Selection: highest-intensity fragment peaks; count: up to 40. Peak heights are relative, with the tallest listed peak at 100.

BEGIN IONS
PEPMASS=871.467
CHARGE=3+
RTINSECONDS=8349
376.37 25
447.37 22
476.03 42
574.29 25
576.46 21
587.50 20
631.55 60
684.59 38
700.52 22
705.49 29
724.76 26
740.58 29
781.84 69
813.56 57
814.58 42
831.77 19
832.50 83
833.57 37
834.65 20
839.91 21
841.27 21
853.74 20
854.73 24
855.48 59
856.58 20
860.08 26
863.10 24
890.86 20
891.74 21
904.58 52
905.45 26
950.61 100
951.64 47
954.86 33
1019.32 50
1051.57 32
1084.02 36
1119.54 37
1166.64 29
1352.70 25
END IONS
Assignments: y1 +K(+229.16) = 376.37, y2 +A = 447.37, y3 +E = 576.46, y4 +E = 705.49, y6 +AQ = 904.58, y7 +F = 1051.57, y12^2 = 831.77, b3 +(+229.16)-TQQ = 587.50, b4 +L = 700.52, b5 +L = 813.56, b6 +H = 950.61, b6^2 = 476.03, b9^2 +PVD = 631.55, b10^2 +W = 724.76, b11^2 +N = 781.84, b13^2 +FA = 890.86, b14^2 +Q = 954.86, b15^2 +E = 1019.32, b16^2 +E = 1084.02, b17^2 +A = 1119.54, y13-H2O^2 = 891.74, y6 13C = 905.45, b6 13C = 951.64
Candidates, best first:
  (+229.16)-TQQLLHPVDWNFAQEEAK(+229.16) (99%)
PTMs: a TMT 6/10/11-plex tag on the N-terminus and a TMT 6/10/11-plex tag on K18
Formula: C113[13C]8H184N28[15N]2O34
Theoretical neutral mass: 2611.3800 Da
Intensity explained: 61%
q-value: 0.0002
Taxon: Mus musculus
Measured neutral mass: 2611.379 Da
Stretches of unproven order: T1-Q3, P7-D9

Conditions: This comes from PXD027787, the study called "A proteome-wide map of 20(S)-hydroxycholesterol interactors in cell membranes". The sample derives from Mus musculus. The digestion used trypsin. Fragment ions were generated by CID. Fragments were measured at unit resolution, so match them within 0.5 m/z.